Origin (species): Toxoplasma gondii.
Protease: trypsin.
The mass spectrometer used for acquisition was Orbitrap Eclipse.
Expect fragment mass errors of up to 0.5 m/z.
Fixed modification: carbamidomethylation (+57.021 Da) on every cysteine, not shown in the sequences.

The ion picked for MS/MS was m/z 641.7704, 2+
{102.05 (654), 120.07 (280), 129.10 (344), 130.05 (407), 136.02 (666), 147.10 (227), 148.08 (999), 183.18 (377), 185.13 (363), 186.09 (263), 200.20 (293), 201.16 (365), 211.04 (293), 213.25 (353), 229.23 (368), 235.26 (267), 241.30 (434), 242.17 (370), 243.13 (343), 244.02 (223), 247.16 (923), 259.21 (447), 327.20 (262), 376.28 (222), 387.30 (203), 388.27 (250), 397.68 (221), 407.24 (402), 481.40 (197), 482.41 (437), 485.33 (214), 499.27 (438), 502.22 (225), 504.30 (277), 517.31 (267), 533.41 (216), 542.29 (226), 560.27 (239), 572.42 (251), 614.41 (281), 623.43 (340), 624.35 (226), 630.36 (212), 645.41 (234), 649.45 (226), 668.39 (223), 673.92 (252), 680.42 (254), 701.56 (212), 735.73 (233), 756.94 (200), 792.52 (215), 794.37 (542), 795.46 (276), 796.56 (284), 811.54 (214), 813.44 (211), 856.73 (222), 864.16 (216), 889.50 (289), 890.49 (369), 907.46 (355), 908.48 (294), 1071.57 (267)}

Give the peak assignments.
102.05 -> a1; 136.02 -> imm(Y); 148.08 -> y1; 247.16 -> y2; 259.21 -> b2; 376.28 -> y3; 388.27 -> b3; 499.27 -> b4-H2O; 517.31 -> b4; 680.42 -> b5; 794.37 -> b6; 795.46 -> b6 iso1; 889.50 -> b7-H2O; 907.46 -> b7

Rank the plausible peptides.
1. EEEEYNIEVE (0.99)

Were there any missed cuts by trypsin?
No.

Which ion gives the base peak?
The ion at m/z 148.08 is y1, corresponding to the last residue (E), charge 1+.

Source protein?
Transmembrane protein (TGME49_215980, A0A125YHJ4), residues 201 to 210.

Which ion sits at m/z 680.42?
The peak at m/z 680.42 belongs to b5, i.e. the first 5 residues (EEEEY), charge 1+.